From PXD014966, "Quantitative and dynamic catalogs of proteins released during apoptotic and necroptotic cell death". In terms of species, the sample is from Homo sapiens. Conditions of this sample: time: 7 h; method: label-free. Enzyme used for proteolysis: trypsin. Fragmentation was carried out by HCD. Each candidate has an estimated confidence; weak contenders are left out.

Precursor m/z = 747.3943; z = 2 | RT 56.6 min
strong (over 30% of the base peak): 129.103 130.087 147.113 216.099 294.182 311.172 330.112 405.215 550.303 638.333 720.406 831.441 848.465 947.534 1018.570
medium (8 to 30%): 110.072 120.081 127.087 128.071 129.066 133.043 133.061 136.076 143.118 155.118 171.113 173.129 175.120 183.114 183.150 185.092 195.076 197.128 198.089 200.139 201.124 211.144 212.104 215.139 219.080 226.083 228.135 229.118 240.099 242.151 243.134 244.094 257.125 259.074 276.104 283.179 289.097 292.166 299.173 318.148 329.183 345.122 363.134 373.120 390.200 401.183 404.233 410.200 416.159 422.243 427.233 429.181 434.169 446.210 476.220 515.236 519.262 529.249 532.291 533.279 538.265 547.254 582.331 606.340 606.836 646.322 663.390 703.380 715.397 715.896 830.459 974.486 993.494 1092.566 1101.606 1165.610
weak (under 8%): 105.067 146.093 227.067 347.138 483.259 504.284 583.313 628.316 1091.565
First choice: LSQM[+15.9949]AVQGLQQFK
Match confidence: 0.99
Mods: oxidation on M4
Chemical formula: C65H108N18O20S
Calculated mass: 1492.7708 Da
Precursor mass error: +2.2 ppm
Intensity explained: 66%
Bonds covered: 11 of 12
Protein match: Translocation protein SEC63 homolog (SEC63, Q9UGP8)
Organism: Homo sapiens
Precursor neutral mass: 1492.774 Da
Peak labels:
- immonium F, 120.081
- y1-H2O, 129.103
- y1-NH3, 130.087
- internal AV-CO, 143.118
- y1, 147.113
- internal AV, 171.113
- a2, 173.129
- b2-H2O, 183.114
- internal SQ-H2O, 198.089
- internal VQ-CO, 200.139
- b2, 201.124
- internal SQ, 216.099
- internal M[+15.9949]A, 219.080
- internal VQ, 228.135
- internal LQ, 242.151
- internal QQ, 257.125
- internal QM[+15.9949], 276.104
- y2, 294.182
- internal AVQ, 299.173
- b3-H2O, 311.172
- internal M[+15.9949]AV, 318.148
- b3, 329.183
- internal SQM[+15.9949]-H2O, 345.122
- internal QM[+15.9949]A, 347.138
- internal SQM[+15.9949], 363.134
- y3-H2O, 404.233
- y3-NH3, 405.215
- y3, 422.243
- internal QGLQ, 427.233
- internal SQM[+15.9949]A, 434.169
- internal QM[+15.9949]AV, 446.210
- b4, 476.220
- b5-CH4SO, 483.259
- a5, 519.262
- b5-H2O, 529.249
- y4-H2O, 532.291
- y4-NH3, 533.279
- b5, 547.254
- y4, 550.303
- b6-CH4SO, 582.331
- y10^2, 583.313
- b6-H2O, 628.316
- b6, 646.322
- y5, 663.390
- y6-NH3, 703.380
- p-CH4SO^2, 715.397
- p-CH4SO^2 isotope, 715.896
- y6, 720.406
- y7-NH3, 831.441
- y7, 848.465
- y8, 947.534
- y9, 1018.570
- y10-CH4SO, 1101.606
- y10, 1165.610